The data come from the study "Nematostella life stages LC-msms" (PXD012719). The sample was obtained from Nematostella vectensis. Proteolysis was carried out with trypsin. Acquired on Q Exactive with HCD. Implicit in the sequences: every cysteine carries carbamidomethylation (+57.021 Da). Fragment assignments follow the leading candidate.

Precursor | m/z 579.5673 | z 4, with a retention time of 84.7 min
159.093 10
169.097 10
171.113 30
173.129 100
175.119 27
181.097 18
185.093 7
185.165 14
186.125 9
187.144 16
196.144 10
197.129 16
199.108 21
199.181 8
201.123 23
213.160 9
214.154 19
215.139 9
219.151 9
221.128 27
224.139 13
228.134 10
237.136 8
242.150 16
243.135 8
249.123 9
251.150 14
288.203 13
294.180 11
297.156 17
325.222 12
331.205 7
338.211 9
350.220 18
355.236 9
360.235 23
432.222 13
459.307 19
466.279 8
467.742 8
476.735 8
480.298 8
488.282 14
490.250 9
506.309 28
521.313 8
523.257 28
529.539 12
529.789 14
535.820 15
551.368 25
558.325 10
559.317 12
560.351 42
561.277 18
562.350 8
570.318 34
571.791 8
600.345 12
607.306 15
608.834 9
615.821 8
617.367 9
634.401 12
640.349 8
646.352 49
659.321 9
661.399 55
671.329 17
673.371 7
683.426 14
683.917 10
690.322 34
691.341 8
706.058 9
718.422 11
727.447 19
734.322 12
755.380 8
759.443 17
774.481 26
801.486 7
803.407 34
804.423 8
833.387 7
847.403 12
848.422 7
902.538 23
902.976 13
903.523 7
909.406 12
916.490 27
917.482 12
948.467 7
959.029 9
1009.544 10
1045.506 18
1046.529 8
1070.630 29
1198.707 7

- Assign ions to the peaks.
  173.129  a2+
661.399  y6+
560.351  y5+
1070.630  y10+
175.119  y1+
774.481  y7+
360.235  y3+
902.538  y8+
201.123  b2+
459.307  y4+
297.156  int QPA
535.820  y10++
529.789  y19++++ isotope
529.539  y19++++
1009.544  y18++
959.029  y17++
331.205  y6++
673.371  y18+++

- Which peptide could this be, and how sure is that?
  SLPTLGFTHYQPAQLTTVGKR
Estimated confidence: 99%